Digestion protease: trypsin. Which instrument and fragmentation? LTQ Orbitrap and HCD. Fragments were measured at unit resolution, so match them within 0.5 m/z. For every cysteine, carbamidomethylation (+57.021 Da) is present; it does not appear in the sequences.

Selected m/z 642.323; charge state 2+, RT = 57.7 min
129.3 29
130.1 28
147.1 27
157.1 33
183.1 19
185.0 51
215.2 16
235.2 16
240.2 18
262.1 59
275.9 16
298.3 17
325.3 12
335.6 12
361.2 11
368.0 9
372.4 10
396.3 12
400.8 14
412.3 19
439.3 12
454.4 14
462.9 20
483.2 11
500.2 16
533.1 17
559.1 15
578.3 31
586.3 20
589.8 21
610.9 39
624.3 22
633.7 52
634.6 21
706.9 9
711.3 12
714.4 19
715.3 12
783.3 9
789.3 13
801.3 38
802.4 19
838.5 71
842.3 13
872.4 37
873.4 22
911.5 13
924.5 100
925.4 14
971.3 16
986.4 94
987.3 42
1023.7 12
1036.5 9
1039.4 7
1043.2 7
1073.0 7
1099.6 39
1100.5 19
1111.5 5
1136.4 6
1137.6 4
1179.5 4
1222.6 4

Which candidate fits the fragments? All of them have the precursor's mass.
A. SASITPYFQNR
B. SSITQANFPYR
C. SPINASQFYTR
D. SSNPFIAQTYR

Candidate C, SPINASQFYTR. Matches among the b and y ions: 3 for A, 0 for B, 13 for C and 2 for D.

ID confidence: 0.99
Labelled peaks:
157.1 a2
185.0 b2
298.3 b3
412.3 b4
439.3 y3
483.2 b5
586.3 y4
633.7 p-H2O^2
714.4 y5
801.3 y6
802.4 y6+i
872.4 y7
873.4 y7+i
986.4 y8
987.3 y8+i
1099.6 y9
1100.5 y9+i
1179.5 y10-NH3